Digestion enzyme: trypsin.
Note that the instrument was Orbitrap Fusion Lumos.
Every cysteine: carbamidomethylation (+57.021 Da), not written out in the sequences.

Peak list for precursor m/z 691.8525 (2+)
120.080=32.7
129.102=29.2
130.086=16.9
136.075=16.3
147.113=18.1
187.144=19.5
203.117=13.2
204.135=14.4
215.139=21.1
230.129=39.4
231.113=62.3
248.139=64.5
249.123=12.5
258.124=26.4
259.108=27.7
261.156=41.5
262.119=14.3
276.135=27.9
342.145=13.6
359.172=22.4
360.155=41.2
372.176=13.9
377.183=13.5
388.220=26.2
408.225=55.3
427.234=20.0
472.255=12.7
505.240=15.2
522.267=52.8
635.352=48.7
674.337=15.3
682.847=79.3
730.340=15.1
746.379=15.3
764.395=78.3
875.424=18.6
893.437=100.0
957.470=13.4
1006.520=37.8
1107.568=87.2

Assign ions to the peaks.
147.113 [y(1) +K], 204.135 [y(2) +G], 261.156 [y(3) +G], 408.225 [y(4) +F], 522.267 [y(5) +N], 635.352 [y(6) +L], 764.395 [y(7) +E], 893.437 [y(8) +E], 1006.520 [y(9) +L], 1107.568 [y(10) +T], 276.135 [b(2) +QF], 377.183 [b(3) +T], 129.102 [y(1)-18], 130.086 [y(1)-17], 505.240 [y(5)-17], 746.379 [y(7)-18], 875.424 [y(8)-18], 258.124 [b(2)-18], 259.108 [b(2)-17], 359.172 [b(3)-18], 360.155 [b(3)-17], 472.255 [b(4)-18], 730.340 [b(6)-18], 957.470 [b(8)-18], 248.139 [a(2)], 682.847 [p-18^2+], 187.144 [internal TL-28], 215.139 [internal TL], 231.113 [internal FT-18], 249.123 [internal FT], 262.119 [internal NF], 372.176 [internal LEE], 120.080 [Imm-F]

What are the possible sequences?
QFTLEELNFGGK
Est. probability: 0.99
Alternatives: n/a

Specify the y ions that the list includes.
y1, y2, y3, y4, y5, y6, y7, y8, y9 and y10.

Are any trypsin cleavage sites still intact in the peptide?
It has none.

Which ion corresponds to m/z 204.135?
m/z 204.135 is due to y(2), that is, the last 2 residues (GK), charge 1+.